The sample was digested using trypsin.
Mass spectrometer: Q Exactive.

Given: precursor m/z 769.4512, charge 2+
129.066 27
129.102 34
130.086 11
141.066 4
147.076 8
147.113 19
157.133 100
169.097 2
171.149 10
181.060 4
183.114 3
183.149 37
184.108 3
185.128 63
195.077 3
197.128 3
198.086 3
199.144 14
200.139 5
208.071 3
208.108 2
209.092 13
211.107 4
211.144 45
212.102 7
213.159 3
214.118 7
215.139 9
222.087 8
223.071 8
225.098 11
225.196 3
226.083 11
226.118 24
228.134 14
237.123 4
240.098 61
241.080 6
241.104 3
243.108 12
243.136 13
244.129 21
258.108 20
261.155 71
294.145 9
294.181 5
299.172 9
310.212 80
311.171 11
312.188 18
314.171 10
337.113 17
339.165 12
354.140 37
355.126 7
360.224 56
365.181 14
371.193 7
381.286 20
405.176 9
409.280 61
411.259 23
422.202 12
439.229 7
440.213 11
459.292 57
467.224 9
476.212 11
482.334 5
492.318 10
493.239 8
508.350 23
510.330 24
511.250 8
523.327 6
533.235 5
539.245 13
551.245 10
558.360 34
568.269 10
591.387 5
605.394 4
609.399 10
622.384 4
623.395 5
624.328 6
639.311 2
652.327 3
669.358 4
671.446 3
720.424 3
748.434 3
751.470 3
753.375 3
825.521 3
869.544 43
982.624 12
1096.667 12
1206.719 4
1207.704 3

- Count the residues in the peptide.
  Its length is 14 residues.

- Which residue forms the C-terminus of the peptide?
  Lysine [K].

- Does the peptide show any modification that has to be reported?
  None.

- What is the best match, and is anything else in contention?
  ALEQNLTPIVVVNK (very high)

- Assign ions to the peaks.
  129.10 is y(1)-H2O, 130.09 is y(1)-NH3, 147.11 is y(1), 157.13 is a(2), 185.13 is b(2), 244.13 is y(2)-NH3, 261.16 is y(2), 310.21 is PIV internal, 314.17 is b(3), 360.22 is y(3), 371.19 is LEQ internal, 409.28 is PIVV internal, 411.26 is TPIV internal, 459.29 is y(4), 508.35 is PIVVV internal, 539.25 is b(5)-NH3, 558.36 is y(5), 652.33 is b(6)-NH3, 669.36 is b(6), 671.45 is y(6), 751.47 is y(7)-NH3, 753.38 is b(7)-NH3, 869.54 is y(8), 982.62 is y(9), 1096.67 is y(10), 1206.72 is y(11)-H2O, 1207.70 is y(11)-NH3

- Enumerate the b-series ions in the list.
  b2, b3 and b6.

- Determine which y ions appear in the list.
  y1, y2, y3, y4, y5, y6, y8, y9 and y10.

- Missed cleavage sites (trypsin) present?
  There are none.